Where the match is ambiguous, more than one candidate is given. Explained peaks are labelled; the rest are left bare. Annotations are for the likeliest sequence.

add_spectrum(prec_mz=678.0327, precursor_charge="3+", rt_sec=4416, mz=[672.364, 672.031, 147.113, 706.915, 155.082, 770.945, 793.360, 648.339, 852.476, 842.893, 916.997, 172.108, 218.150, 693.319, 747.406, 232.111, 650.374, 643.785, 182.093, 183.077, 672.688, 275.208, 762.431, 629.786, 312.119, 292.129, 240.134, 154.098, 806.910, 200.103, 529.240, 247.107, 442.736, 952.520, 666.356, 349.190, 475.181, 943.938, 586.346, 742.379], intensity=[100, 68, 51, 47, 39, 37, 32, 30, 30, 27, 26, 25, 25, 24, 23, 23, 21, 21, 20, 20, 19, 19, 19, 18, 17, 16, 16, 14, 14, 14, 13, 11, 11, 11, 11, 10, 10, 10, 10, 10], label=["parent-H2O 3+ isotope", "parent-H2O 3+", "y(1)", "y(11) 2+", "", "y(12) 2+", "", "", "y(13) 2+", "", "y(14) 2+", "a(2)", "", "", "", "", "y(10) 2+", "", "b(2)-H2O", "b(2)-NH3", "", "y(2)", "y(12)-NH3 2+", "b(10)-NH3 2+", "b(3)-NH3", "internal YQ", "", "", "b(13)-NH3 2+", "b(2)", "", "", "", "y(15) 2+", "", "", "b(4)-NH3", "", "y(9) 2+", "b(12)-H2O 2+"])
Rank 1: QAEYQLQERELLQQKK
Certainty: 99%
Modified residues: none
Formula: C88H146N26O29
Monoisotopic mass: 2031.0749 Da
Error: +0.7 ppm
Cleavages seen: 9 of 15
Protein match: Trichohyalin (LtaPh_2210000, A0A640KG94)
Observed mass: 2031.076 Da
Order taken from the database: E8-Q14

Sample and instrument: The study covers Leishmania tarentolae and Trypanosoma cruzi cruzi. Proteins were digested with trypsin. Peptides were fragmented with HCD and the spectra were recorded on Q Exactive.